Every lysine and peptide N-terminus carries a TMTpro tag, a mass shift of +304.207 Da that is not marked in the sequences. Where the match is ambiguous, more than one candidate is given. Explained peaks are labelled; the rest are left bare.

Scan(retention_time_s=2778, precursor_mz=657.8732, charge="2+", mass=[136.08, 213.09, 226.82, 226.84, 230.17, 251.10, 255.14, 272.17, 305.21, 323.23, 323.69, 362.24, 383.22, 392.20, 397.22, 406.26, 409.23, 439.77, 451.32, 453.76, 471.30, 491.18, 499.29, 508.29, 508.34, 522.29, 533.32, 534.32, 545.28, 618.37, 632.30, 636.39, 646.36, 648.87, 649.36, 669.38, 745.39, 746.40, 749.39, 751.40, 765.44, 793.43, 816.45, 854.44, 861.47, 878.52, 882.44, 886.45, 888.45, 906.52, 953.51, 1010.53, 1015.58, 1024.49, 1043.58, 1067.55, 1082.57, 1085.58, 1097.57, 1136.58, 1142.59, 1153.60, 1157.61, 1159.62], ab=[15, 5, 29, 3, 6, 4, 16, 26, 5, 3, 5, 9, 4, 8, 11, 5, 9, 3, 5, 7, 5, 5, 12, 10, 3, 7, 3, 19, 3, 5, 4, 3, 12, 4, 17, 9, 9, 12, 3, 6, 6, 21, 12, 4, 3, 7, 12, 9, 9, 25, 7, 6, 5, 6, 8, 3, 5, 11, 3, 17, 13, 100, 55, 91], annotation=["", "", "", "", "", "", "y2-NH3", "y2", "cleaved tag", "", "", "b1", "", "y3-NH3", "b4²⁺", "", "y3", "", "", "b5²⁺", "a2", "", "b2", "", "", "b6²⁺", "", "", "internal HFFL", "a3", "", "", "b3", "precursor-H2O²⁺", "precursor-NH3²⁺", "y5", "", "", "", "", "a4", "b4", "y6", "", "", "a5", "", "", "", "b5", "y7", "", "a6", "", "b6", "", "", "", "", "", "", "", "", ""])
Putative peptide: GHFFLHPR
Probability: 0.99
Modifications: only the fixed ones
Chemical formula: C57[13C]7H92N16[15N]2O12
Theoretical neutral mass: 1313.7318 Da
Precursor mass error: +0.1 ppm
Share of listed intensity explained: 33%
Backbone bonds with an ion: 6 of 7
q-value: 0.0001
Neutral mass: 1313.732 Da
Stretches of unproven order: P7-R8

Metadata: The sample was digested using trypsin. Measurements were performed with Orbitrap Fusion Lumos as the instrument.